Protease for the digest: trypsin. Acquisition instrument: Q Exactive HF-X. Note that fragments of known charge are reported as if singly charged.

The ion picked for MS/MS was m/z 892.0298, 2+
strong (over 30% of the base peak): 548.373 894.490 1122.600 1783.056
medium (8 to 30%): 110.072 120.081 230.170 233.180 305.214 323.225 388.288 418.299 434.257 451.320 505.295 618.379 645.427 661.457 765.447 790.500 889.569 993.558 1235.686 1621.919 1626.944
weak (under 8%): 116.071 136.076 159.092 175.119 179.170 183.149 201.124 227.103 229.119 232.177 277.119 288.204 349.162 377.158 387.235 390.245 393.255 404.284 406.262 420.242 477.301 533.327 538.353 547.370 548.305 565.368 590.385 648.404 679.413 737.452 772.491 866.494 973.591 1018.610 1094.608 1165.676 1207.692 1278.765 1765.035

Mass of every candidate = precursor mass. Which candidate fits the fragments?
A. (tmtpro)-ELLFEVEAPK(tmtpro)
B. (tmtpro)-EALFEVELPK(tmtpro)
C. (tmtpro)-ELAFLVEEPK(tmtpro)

B, that is, (tmtpro)-EALFEVELPK(tmtpro).

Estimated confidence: very strong
Marked peaks:
120.081 imm(F)
201.124 int EV-CO
229.119 int EV
277.119 int FE
305.214 intact tag
406.262 a1
434.257 b1
451.320 y1
477.301 a2
505.295 b2
548.373 y2
590.385 a3
618.379 b3
661.457 y3
737.452 a4
765.447 b4
772.491 y4-H2O
790.500 y4
866.494 a5
889.569 y5
894.490 b5
993.558 b6
1018.610 y6
1094.608 a7
1122.600 b7
1165.676 y7
1207.692 a8
1235.686 b8
1278.765 y8
1783.056 p